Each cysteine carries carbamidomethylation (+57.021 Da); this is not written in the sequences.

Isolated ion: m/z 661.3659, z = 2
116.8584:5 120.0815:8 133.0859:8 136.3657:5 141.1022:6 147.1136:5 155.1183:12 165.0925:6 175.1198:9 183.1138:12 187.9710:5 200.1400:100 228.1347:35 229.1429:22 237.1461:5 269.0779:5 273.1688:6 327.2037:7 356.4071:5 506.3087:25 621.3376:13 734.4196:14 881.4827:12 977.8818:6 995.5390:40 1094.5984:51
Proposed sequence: NIVNFLDAFLR 99%
Monoisotopic mass: 1320.7190 Da | Precursor error: -1.3 ppm | Intensity explained: 74% | Bond coverage: 7 of 10 | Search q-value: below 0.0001 | Measured neutral mass: 1320.717 Da | Stretches of unproven order: N1-I2, A8-L10
Annotation:
175.1198  y1
506.3087  y4
621.3376  y5
734.4196  y6
881.4827  y7
995.5390  y8
1094.5984  y9
228.1347  b2
327.2037  b3
200.1400  a2
120.0815  immonium F

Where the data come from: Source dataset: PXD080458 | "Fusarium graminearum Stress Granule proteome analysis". The sample comes from Fusarium graminearum. Sample details: extract: stress granule-enriched fraction. The proteins had been digested by trypsin. Note that the instrument was Q Exactive.